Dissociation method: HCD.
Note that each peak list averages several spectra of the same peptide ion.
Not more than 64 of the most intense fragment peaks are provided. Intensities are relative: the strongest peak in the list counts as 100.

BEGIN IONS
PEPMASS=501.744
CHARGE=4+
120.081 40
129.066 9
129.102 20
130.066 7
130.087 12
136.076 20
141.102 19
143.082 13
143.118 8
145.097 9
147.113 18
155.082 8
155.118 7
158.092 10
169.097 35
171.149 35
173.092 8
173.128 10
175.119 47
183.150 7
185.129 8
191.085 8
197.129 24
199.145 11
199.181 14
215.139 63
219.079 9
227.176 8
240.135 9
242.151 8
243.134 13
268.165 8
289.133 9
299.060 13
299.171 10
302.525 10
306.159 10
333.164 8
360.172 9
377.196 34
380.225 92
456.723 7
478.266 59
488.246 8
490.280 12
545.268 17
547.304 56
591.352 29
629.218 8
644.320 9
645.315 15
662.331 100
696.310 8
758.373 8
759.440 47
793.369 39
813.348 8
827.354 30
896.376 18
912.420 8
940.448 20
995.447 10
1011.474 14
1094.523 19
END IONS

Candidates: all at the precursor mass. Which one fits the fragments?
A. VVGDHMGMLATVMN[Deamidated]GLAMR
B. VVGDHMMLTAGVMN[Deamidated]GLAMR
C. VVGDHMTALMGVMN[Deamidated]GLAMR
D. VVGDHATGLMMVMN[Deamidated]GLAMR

VVGDHMGMLATVMN[Deamidated]GLAMR, listed as A. Matched b and y ion counts: 13 for A, 9 for B, 9 for C and 9 for D.

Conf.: 99%
Fragment assignments: y(1) at 175.119, y(2) at 306.159, y(3) at 377.196, y(4) at 490.280, y(5) at 547.304, y(6) at 662.331, y(7) at 793.369, y(15)+++ at 545.268, b(2) at 199.145, b(7) at 696.310, b(8) at 827.354, b(9) at 940.448, b(10) at 1011.474, y(1)-NH3 at 158.092, y(2)-NH3 at 289.133, y(3)-NH3 at 360.172, y(9)-H2O++ at 488.246, b(11)-H2O at 1094.523, a(2) at 171.149, int(GLA) at 242.151